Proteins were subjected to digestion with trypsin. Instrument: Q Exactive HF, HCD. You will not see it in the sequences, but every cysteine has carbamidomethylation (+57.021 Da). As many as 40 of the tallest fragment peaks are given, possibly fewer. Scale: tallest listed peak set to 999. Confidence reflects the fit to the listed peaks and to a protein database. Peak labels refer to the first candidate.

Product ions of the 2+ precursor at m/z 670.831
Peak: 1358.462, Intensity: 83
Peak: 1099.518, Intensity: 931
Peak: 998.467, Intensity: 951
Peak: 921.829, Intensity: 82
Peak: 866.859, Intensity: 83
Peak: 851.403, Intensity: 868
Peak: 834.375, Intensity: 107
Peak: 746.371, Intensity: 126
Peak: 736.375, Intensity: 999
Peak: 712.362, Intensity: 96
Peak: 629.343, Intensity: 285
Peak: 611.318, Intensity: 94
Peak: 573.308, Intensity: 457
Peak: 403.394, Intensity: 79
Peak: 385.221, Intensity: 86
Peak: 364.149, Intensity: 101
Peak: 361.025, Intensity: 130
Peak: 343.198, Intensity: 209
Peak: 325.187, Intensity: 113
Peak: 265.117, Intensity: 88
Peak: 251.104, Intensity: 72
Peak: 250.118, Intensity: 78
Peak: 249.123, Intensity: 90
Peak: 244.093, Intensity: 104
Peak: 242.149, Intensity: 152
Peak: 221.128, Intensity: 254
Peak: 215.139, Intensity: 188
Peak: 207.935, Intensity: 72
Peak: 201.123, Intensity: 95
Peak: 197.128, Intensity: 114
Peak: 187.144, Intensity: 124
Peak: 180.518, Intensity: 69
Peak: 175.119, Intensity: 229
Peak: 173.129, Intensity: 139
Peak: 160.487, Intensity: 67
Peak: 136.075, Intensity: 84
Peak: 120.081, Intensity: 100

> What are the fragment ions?
120.08 -> immonium F; 136.08 -> immonium Y; 175.12 -> y1; 187.14 -> IT-CO internal; 197.13 -> IT-H2O internal; 215.14 -> IT internal; 221.13 -> TF-CO internal; 242.15 -> b3; 249.12 -> TF internal; 325.19 -> b4-H2O; 343.20 -> b4; 364.15 -> TFD internal; 385.22 -> y3-NH3; 573.31 -> y5; 736.38 -> y6; 834.38 -> y7-NH3; 851.40 -> y7; 998.47 -> y8; 1099.52 -> y9

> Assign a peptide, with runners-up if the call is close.
GAITFDYGNNIR (prob. 0.99)

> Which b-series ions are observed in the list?
b3 and b4.

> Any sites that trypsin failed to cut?
It has none.

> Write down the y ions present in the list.
y1, y5, y6, y7, y8 and y9.